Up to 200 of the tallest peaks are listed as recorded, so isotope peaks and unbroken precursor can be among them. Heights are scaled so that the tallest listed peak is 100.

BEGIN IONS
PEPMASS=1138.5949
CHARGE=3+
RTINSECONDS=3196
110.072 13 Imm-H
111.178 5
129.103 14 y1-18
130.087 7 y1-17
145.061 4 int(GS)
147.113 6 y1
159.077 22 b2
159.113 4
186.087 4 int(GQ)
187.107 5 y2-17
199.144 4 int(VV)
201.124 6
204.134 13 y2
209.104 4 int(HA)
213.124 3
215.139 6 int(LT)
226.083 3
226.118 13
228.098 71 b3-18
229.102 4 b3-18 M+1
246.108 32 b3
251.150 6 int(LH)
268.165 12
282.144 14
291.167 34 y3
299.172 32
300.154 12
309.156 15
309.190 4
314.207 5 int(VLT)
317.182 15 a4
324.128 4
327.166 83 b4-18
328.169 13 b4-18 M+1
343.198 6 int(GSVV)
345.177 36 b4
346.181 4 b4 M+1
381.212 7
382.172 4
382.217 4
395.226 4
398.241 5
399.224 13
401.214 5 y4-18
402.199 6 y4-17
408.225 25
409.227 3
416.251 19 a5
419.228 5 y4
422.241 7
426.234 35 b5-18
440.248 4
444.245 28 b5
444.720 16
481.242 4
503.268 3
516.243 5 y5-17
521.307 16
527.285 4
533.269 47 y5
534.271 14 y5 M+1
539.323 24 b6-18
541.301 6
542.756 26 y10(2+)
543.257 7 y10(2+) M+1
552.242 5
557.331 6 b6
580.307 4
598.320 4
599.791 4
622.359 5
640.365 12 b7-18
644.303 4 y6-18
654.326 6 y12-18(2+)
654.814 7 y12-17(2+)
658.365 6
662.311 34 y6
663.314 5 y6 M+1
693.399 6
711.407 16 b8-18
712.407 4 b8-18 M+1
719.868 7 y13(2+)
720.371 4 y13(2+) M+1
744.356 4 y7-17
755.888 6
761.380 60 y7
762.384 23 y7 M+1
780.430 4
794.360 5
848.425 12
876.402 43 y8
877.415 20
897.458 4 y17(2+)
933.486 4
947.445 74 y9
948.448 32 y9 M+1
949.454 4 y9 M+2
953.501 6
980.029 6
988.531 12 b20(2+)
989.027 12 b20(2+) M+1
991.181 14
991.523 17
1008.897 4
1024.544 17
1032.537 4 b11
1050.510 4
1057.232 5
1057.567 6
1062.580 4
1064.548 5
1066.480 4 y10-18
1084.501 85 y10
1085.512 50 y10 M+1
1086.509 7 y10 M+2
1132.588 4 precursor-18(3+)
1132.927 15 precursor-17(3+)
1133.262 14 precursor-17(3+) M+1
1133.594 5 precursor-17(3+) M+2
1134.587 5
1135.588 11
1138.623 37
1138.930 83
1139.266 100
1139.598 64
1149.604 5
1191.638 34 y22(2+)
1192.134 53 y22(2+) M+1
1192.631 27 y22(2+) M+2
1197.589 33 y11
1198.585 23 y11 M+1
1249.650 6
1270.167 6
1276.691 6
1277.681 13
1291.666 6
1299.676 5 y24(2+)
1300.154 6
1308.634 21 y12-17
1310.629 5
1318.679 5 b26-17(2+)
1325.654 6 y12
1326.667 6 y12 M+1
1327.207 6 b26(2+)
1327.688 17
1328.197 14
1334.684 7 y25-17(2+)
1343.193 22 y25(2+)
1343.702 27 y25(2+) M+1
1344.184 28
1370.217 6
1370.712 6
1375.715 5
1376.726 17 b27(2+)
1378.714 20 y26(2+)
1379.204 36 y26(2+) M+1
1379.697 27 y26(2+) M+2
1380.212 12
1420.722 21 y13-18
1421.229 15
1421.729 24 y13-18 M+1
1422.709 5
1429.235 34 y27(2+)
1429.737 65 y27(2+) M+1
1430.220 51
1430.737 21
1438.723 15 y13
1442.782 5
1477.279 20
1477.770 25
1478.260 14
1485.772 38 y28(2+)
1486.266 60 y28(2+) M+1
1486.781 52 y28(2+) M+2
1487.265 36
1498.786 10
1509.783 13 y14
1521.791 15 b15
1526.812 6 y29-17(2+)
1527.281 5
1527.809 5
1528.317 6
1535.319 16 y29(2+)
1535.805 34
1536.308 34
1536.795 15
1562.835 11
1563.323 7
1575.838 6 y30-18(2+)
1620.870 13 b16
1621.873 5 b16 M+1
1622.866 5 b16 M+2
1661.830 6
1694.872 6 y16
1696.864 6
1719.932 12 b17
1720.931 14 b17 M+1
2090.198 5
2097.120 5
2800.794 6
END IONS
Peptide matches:
  TGSVVLTASTDLRGYVVGQALQLHADVENQSGK, probability 0.99
Modified residues: none
Chemical formula: C146H241N43O51
Calculated mass: 3412.7587 Da
Protein: Arrestin domain-containing protein 1 (ARRDC1, Q8N5I2)
Species: Homo sapiens
Measured neutral mass: 3412.763 Da
Order taken from the database: T1-G2, T10-D11, L12-Y15, G18-Q19

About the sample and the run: Sample source (organism): Homo sapiens. Cleavage enzyme: trypsin. MS2 fragmentation method: HCD.